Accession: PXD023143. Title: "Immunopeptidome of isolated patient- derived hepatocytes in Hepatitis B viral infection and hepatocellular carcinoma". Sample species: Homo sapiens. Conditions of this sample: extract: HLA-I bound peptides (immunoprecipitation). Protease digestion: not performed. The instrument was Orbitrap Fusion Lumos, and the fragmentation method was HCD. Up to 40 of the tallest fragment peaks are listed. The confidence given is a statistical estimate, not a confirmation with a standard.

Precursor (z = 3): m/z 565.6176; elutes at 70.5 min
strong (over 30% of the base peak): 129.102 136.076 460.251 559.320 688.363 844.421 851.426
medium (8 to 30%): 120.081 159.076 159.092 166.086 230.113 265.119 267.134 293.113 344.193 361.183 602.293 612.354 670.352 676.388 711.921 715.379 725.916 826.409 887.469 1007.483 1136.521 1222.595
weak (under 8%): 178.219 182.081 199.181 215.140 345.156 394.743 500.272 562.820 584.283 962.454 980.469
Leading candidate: TGWKEIEYEVVRDA
Probability correct: 0.99
Chemical formula: C76H115N19O25
Calculated monoisotopic mass: 1693.8312 Da
Precursor error: -0.1 ppm
Matched intensity: 73%
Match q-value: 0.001
Protein: Carbamoyl-phosphate synthase [ammonia], mitochondrial (CPS1, P31327)
Residues: 627-640
Species: Homo sapiens
Precursor neutral mass: 1693.831 Da
Residues whose order the peaks leave open: T1-G2, R12-A14
Identified fragments:
ion	m/z
imm(Y)	136.076
b(2)	159.076
imm(W)	159.092
int EY-CO	265.119
int EY	293.113
b(3)	345.156
y(3)	361.183
y(4)	460.251
int KEIE	500.272
y(5)	559.320
b(5)-H2O	584.283
b(5)	602.293
y(6)-H2O	670.352
y(6)	688.363
b(6)	715.379
b(7)-H2O	826.409
b(7)	844.421
y(7)	851.426
y(8)-H2O	962.454
y(8)	980.469
b(8)	1007.483
b(9)	1136.521
y(10)	1222.595